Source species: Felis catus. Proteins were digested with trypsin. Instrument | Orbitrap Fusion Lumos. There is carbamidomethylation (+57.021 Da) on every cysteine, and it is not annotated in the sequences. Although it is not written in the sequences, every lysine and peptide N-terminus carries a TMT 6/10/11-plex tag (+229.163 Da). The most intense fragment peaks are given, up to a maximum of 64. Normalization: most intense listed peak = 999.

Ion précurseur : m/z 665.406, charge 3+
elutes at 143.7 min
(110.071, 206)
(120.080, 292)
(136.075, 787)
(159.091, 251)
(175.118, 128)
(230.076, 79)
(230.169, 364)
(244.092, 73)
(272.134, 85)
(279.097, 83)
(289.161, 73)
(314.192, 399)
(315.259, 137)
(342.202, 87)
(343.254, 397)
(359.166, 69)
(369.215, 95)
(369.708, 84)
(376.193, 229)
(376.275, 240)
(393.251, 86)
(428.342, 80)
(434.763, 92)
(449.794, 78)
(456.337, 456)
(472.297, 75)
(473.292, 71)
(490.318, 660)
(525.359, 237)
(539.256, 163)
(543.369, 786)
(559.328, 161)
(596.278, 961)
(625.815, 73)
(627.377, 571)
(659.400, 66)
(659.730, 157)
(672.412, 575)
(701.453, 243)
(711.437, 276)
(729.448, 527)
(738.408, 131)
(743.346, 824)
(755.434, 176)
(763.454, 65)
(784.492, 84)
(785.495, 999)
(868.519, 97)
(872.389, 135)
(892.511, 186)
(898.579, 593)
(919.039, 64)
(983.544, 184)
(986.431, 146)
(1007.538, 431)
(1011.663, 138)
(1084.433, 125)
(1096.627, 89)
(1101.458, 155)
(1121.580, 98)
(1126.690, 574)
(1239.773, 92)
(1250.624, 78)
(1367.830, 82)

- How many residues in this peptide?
  Residue count: 13.

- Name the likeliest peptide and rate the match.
  LESLLLLDLQHNK
Posterior probability: 0.99
Other contenders: n/a

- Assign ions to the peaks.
  110.071 is Imm-H | 230.169 is whole tag | 314.192 is y3(2+) | 315.259 is a1 | 342.202 is int(LLD) | 343.254 is b1 | 369.708 is y4-NH3(2+) | 376.275 is y1 | 434.763 is y5(2+) | 472.297 is b2 | 473.292 is y2-NH3 | 490.318 is y2 | 559.328 is b3 | 627.377 is y3 | 659.400 is precursor-H2O(3+) | 659.730 is precursor-NH3(3+) | 672.412 is b4 | 738.408 is y4-NH3 | 755.434 is y4 | 785.495 is b5 | 868.519 is y5 | 898.579 is b6 | 983.544 is y6 | 1011.663 is b7 | 1096.627 is y7 | 1126.690 is b8 | 1239.773 is b9 | 1367.830 is b10

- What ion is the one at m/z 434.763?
  Ion y5(2+) is the peak at m/z 434.763: the last 5 residues (LQHNK), charge 2+.

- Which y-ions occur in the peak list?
  y1, y2, y3, y4, y5, y6 and y7.

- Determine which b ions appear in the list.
  b1, b2, b3, b4, b5, b6, b7, b8, b9 and b10.

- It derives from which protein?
  LRRNT domain-containing protein (PRELP, A0ABI7XYS0), residues 191 to 203.